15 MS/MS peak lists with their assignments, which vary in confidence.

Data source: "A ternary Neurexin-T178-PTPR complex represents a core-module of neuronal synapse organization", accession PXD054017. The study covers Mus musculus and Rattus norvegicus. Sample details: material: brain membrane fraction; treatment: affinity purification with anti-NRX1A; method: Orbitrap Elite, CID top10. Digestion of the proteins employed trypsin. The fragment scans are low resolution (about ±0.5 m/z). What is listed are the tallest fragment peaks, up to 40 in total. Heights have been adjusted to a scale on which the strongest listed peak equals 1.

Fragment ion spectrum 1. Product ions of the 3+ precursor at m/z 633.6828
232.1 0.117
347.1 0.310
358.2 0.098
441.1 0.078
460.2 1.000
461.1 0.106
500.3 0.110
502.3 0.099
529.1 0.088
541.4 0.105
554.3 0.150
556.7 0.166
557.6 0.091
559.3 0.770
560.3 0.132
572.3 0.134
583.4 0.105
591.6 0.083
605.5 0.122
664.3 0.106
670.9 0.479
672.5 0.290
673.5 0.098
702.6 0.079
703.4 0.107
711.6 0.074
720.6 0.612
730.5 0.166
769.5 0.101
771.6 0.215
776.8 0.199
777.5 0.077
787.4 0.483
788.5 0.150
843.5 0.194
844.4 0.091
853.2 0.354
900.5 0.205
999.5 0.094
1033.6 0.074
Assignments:
ion	m/z
y2	347.1
b3	358.2
b4-H2O	441.1
y3	460.2
y3+i	461.1
b9²⁺	500.3
b5-H2O	554.3
b10²⁺	556.7
y4	559.3
y4+i	560.3
b11-H2O²⁺	605.5
y11²⁺	664.3
b12²⁺	670.9
y5	672.5
y5+i	673.5
b13-H2O²⁺	711.6
b13²⁺ or y12²⁺	720.6
y13²⁺	771.6
b14²⁺	776.8
y6	787.4
y6+i	788.5
y14²⁺	853.2
y7	900.5
b9	999.5
Sequence: GHYTIGKEIIDLVLD(cam)R (likely, 70%)

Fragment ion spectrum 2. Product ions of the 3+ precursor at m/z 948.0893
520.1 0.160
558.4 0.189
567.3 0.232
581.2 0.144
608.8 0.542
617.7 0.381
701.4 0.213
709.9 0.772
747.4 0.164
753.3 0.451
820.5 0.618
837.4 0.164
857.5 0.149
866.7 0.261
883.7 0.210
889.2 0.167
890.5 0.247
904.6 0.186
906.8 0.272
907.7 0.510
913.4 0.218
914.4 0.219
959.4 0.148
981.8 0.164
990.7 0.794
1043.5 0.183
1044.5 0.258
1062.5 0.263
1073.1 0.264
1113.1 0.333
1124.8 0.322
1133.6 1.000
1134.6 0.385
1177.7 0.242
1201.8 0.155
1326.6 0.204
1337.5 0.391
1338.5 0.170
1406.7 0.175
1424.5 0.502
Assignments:
ion	m/z
y11²⁺	567.3
y12²⁺	617.7
y14²⁺	709.9
y15²⁺	753.3
y8	820.5
y18²⁺	906.8
y19²⁺	990.7
y21²⁺	1062.5
y22²⁺	1113.1
y11	1133.6
y11+i	1134.6
y23-H2O²⁺	1177.7
b13-H3PO4	1326.6
b12	1337.5
b12+i	1338.5
b13-H2O	1406.7
b13	1424.5
Sequence: GYSYFTGSS(ph)PPLSPSTPSESPTFSPGK (likely, 75%); else GYSYFTGS(ph)SPPLSPSTPSESPTFSPGK (unlikely, 10%)
The doubt is over which residue is modified.

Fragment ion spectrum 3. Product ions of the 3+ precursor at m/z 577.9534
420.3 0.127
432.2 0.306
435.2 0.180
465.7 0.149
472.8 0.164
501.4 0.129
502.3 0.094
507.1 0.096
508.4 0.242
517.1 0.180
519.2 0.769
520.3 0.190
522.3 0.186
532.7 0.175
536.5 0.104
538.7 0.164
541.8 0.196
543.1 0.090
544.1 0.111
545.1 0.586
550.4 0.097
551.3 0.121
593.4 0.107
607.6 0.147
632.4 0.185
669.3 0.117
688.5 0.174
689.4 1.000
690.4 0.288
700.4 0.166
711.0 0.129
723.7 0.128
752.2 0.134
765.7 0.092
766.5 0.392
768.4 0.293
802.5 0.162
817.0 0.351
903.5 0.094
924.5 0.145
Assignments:
ion	m/z
y4	432.2
b8²⁺	465.7
y5	519.2
y5+i	520.3
b9²⁺	522.3
b10-H2O²⁺	541.8
y15³⁺	545.1
y6	632.4
b6	669.3
y7	689.4
y7+i	690.4
y13²⁺	711.0
y14²⁺	768.4
y8	802.5
y15²⁺	817.0
y9	903.5
Sequence: VPN(deam)GYHC(cam)TLGLSTGVR (probable, 95%)
Matched intensity: 58%
Order taken from the database: G4-H6, T13-R16

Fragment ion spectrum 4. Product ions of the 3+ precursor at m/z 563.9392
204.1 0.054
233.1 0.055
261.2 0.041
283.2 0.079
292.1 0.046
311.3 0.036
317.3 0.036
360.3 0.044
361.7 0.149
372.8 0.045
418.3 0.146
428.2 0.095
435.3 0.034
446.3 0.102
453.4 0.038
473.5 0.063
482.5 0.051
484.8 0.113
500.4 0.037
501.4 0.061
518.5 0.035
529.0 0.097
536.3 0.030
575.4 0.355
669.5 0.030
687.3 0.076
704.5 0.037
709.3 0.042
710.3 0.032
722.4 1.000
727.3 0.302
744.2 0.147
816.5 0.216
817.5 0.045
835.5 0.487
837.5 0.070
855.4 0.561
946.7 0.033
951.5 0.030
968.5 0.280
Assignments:
ion	m/z
y2	204.1
y3	317.3
y6²⁺	361.7
y7²⁺	418.3
b6²⁺	428.2
b3	435.3
y4	446.3
y8²⁺	482.5
b7²⁺	484.8
a4	536.3
y5	575.4
b10²⁺	687.3
b5-H2O	709.3
y6	722.4
b5	727.3
b11²⁺	744.2
y7	835.5
b6-H2O	837.5
b6	855.4
b7	968.5
Sequence: (cam)-FTEEYQLFEELGK (possible, 60%); else FTE(cam)EYQLFEELGK (unlikely, 5%)
The doubt is over which residue is modified.

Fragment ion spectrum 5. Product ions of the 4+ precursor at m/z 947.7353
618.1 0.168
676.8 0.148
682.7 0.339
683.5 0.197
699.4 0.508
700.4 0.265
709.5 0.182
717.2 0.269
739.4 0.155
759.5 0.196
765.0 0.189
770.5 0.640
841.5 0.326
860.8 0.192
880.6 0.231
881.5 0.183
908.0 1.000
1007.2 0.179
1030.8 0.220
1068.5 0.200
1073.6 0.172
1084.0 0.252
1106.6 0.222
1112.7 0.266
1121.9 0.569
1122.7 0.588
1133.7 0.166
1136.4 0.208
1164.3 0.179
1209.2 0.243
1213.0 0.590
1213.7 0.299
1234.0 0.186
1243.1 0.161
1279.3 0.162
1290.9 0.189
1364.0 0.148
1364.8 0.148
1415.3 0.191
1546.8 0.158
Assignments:
ion	m/z
y15²⁺	682.7
y7	699.4
y7+i	700.4
b14²⁺	717.2
y8	770.5
y9	841.5
y12	1112.7
y23²⁺	1121.9
b11	1133.7
b23²⁺	1213.0
y15	1364.0
y15+i	1364.8
Sequence: HSEEGLGPVQVVAEIPDQPEALQPGPGITAAPVDSGPK selected as M+1 (possible, 45%)

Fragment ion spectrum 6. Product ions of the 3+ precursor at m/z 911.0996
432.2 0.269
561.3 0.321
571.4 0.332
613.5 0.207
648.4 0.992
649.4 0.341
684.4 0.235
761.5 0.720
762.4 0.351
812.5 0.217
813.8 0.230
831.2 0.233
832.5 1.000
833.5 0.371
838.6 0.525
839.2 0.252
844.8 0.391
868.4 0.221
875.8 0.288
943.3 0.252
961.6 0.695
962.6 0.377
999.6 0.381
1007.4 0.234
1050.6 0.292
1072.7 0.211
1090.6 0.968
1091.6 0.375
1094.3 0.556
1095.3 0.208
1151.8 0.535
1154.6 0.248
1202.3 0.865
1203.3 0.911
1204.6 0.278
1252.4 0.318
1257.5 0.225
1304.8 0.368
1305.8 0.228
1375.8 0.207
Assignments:
ion	m/z
y3	432.2
y4	561.3
b12-H2O²⁺	613.5
y5	648.4
y5+i	649.4
y6	761.5
y6+i	762.4
b16-H2O²⁺	812.5
y15²⁺	831.2
y7	832.5
y7+i	833.5
y23³⁺	844.8
y8	961.6
y8+i	962.6
y18²⁺	1007.4
y19²⁺	1050.6
y9	1090.6
y9+i	1091.6
y20²⁺	1094.3
y21²⁺	1151.8
b11-H2O	1154.6
y22²⁺	1202.3
y11	1304.8
y11+i	1305.8
y12	1375.8
Sequence: SLQTDSSNTDTALATLEEALSEKER and a sodium ion in place of a proton (+21.982 Da), position not fixed by the fragments (probable, 90%)

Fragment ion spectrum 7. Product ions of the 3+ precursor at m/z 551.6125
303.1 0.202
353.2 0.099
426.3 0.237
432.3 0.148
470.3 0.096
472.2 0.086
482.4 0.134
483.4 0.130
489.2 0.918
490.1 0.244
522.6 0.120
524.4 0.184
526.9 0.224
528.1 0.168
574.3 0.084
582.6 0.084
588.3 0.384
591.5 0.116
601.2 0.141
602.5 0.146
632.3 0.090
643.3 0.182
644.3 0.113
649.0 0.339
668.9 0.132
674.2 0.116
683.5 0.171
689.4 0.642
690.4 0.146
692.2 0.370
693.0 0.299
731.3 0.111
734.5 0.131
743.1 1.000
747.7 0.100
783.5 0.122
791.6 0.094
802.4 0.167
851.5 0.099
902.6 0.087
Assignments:
ion	m/z
b8²⁺	426.3
y3	432.3
y8²⁺	470.3
b5	472.2
y4	489.2
y4+i	490.1
b10-H2O²⁺	524.4
y9²⁺	526.9
y5	588.3
y10²⁺	591.5
b6	601.2
y11²⁺	649.0
y6	689.4
y6+i	690.4
y12²⁺	692.2
y13²⁺	743.1
y14²⁺	791.6
y7	802.4
b8	851.5
Sequence: APTSDEIHITVGE(cam)AR (possible, 60%)

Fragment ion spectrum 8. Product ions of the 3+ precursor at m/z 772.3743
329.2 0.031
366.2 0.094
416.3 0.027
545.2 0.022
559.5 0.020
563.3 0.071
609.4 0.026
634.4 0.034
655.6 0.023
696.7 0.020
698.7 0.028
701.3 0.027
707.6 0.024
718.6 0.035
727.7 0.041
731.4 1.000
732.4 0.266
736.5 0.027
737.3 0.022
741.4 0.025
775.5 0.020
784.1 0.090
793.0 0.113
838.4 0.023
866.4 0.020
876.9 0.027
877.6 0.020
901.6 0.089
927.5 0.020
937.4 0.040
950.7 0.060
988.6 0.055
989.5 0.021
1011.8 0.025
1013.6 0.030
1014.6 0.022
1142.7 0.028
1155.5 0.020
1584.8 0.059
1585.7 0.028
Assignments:
ion	m/z
y3	329.2
y7²⁺	366.2
y4	416.3
y6	634.4
y7	731.4
y7+i	732.4
b15²⁺	736.5
b16-H2O²⁺	784.1
b16²⁺	793.0
b18²⁺	876.9
y9	901.6
b19²⁺	950.7
y10	988.6
y10+i	989.5
b10	1013.6
b11	1142.7
b16	1584.8
b16+i	1585.7
Sequence: TAN(deam)SSPVHFAEGQSGLPAFSPGR (probable, 90%)
Matched intensity: 78%
Order taken from the database: T1-A10, G12-Q13, P21-R23

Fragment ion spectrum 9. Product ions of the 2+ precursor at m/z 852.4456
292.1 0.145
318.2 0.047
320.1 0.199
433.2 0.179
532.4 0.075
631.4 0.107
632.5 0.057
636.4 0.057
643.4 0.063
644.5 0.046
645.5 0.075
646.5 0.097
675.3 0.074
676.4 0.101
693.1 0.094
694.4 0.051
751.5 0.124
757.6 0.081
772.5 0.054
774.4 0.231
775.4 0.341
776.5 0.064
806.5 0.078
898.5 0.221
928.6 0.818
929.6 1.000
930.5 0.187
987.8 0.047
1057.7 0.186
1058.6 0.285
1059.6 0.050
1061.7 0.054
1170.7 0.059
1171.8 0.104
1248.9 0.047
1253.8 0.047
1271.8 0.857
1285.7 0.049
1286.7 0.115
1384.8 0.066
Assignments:
ion	m/z
a2	292.1
b2	320.1
b3	433.2
y10²⁺	636.4
b5	643.4
y5-H2O	676.4
y11²⁺	693.1
y5	694.4
y6	751.5
y12-H2O²⁺	757.6
b6	806.5
y7	898.5
y8	1061.7
y10-H2O	1253.8
y10	1271.8
y11	1384.8
Sequence: (cam)-DFLPLYFGWFLTK (likely, 65%); else D(cam)FLPLYFGWFLTK (unlikely, 10%)
The doubt is over which residue is modified.

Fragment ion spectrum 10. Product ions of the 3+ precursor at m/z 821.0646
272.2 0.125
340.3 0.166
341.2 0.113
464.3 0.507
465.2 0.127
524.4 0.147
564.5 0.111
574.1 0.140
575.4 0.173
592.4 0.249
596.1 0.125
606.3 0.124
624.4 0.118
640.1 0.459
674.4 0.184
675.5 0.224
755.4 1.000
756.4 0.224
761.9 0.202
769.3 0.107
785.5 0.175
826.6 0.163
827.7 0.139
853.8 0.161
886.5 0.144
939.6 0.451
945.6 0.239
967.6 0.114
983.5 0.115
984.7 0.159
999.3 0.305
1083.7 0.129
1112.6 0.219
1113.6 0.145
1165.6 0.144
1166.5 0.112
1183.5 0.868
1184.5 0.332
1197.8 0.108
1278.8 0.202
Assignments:
ion	m/z
y4	464.3
y4+i	465.2
y5-NH3	575.4
y5	592.4
b5-H2O	606.3
b5	624.4
y11²⁺	640.1
y12²⁺	675.5
y6	755.4
y6+i	756.4
b13²⁺	761.9
y7	826.6
y8	939.6
b9	1112.6
b9+i	1113.6
b10-H2O	1165.6
b10-H2O+i	1166.5
b10	1183.5
b10+i	1184.5
y11	1278.8
Sequence: (cam)-TFC(cam)GTPDYIAPEIIAYQPYGK (unlikely, 35%)

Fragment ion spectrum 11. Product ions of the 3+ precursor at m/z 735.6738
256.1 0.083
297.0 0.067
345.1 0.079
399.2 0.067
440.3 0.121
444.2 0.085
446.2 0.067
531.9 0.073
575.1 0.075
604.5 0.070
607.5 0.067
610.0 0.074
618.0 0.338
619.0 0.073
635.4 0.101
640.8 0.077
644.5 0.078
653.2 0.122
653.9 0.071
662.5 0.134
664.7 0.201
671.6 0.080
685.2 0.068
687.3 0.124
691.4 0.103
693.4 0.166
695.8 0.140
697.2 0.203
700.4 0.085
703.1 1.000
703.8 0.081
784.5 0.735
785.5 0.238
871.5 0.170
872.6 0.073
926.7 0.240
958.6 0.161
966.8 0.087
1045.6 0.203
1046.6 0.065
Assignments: nothing assigned
Sequence: unidentified

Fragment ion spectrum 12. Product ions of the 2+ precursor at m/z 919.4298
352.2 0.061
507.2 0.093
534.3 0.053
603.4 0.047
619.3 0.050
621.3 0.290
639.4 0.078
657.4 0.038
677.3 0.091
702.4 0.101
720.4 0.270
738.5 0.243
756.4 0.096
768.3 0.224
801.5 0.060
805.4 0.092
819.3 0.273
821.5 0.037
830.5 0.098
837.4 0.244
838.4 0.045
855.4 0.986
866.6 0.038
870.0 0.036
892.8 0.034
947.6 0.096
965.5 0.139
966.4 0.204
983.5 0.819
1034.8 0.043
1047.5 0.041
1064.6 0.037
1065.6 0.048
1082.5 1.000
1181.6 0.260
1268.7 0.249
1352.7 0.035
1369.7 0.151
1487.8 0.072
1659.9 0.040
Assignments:
ion	m/z
y4	507.2
y5-H2O	603.4
y5	621.3
b7-H2O	639.4
b7	657.4
b8-H2O	738.5
b8	756.4
y6	768.3
y15²⁺	819.3
b16²⁺	830.5
b9-H2O	837.4
y7	855.4
y16²⁺	870.0
b10-H2O or y8-H2O	965.5
y8-NH3 or b10-NH3	966.4
y8	983.5
y9-H2O	1064.6
y9-NH3	1065.6
y9	1082.5
y10	1181.6
y11	1268.7
y12-NH3	1352.7
y12	1369.7
b14	1487.8
b16	1659.9
Sequence: VTQGT(-h2o)TSVVQSFNRGDC(cam) (likely, 80%)

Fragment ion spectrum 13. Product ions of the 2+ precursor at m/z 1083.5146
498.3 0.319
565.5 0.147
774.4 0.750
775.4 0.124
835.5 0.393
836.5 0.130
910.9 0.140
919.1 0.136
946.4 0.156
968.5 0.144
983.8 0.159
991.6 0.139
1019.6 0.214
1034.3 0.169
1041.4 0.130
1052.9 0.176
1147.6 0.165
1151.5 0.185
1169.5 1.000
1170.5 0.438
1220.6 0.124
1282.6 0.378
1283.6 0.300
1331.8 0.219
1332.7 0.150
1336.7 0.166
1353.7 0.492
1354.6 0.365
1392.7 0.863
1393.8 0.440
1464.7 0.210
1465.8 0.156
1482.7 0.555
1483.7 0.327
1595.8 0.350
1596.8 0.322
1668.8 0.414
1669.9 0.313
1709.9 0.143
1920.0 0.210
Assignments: nothing assigned
Sequence: not identified

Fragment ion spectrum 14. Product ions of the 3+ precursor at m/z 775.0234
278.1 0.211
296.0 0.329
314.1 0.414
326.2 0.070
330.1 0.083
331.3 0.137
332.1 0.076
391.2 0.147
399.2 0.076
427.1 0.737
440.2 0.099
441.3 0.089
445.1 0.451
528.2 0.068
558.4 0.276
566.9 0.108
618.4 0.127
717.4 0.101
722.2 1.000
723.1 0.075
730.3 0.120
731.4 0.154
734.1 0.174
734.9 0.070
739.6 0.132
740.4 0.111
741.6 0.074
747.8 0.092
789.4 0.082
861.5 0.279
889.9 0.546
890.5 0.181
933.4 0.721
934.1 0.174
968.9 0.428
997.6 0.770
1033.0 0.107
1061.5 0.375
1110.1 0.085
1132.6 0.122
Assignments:
ion	m/z
b4	330.1
y3	391.2
b6-H2O	440.2
b7-NH3	528.2
y10²⁺	566.9
y13²⁺	717.4
y15²⁺	789.4
y17²⁺	861.5
y18²⁺	889.9
y19²⁺	933.4
y20²⁺	968.9
y21²⁺	997.6
y22²⁺	1033.0
y23²⁺	1061.5
y10	1132.6
Sequence: NSGAGASGGSGSGEN(deam)GRVVSQDFPK (likely, 75%); else NSGAGASGGSGSGENGRVVSQ(deam)DFPK (unlikely, 15%)
The doubt is over which residue is modified.

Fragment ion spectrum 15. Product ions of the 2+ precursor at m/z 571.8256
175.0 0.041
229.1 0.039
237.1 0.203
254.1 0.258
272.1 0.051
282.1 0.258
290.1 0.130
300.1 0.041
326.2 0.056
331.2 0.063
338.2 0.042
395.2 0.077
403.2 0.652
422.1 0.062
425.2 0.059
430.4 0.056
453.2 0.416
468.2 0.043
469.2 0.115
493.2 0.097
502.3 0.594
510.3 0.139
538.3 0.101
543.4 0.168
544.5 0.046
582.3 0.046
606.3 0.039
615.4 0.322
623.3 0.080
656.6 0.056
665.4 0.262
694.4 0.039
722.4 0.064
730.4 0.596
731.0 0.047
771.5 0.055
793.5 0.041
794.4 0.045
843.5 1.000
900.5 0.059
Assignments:
ion	m/z
y1	175.0
b2-H2O	282.1
y2	290.1
b2	300.1
b3-H2O	395.2
y3	403.2
y4	502.3
b4-H2O	510.3
y5	615.4
b5-H2O	623.3
b6-H2O	722.4
y6	730.4
y7	843.5
Sequence: E(cam)IIDLVLDR (possible, 60%); else (cam)-EIIDLVLDR (unlikely, 10%)
The doubt is over which residue is modified.